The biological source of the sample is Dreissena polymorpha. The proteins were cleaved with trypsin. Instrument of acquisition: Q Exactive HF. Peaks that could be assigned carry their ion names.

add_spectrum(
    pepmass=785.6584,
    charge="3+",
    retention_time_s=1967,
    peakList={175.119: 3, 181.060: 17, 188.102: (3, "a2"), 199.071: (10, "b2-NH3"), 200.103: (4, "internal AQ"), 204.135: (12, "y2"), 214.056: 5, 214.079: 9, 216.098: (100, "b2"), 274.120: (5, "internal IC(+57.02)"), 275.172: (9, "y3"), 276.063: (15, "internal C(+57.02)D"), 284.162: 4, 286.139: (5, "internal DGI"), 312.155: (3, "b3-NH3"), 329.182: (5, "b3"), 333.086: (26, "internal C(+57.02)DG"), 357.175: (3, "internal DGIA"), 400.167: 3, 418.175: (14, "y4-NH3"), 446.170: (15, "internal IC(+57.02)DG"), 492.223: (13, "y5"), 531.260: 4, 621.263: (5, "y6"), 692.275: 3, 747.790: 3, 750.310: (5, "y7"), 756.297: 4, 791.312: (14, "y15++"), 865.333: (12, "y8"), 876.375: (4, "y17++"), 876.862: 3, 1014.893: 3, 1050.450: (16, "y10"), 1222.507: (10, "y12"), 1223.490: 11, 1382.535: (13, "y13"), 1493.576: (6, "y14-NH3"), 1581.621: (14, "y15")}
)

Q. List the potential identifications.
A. SQIC(+57.02)DGIAQC(+57.02)GDGKDEEGC(+57.02)AGK
Assignment confidence: firm

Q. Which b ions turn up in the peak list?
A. b2 and b3.

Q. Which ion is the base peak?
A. The ion b2 gives the peak at m/z 216.098; it corresponds to the first 2 residues (SQ), charge 1+.